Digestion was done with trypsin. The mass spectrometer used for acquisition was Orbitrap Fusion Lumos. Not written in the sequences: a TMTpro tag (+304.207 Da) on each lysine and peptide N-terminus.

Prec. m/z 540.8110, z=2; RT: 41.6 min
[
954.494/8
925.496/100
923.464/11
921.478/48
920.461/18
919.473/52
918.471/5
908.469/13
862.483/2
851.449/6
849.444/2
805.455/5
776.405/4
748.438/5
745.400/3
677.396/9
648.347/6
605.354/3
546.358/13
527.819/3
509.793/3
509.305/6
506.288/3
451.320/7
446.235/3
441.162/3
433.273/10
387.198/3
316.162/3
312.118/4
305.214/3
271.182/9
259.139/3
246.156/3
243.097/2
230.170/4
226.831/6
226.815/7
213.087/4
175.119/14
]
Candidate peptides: {"QLMAGTR": "99%"}
Precursor mass error: -0.7 ppm
Explained intensity: 17%
Backbone bonds with an ion: 6 of 6
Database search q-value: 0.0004
Neutral mass: 1079.607 Da
Order taken from the database: none
Peak annotations: y1+ at 175.119; y2-NH3+ at 259.139; cleaved tag at 305.214; y3-NH3+ at 316.162; y4-NH3+ at 387.198; b1+ at 433.273; b2+ at 546.358; y6+ at 648.347; b3+ at 677.396; b4+ at 748.438; b5+ at 805.455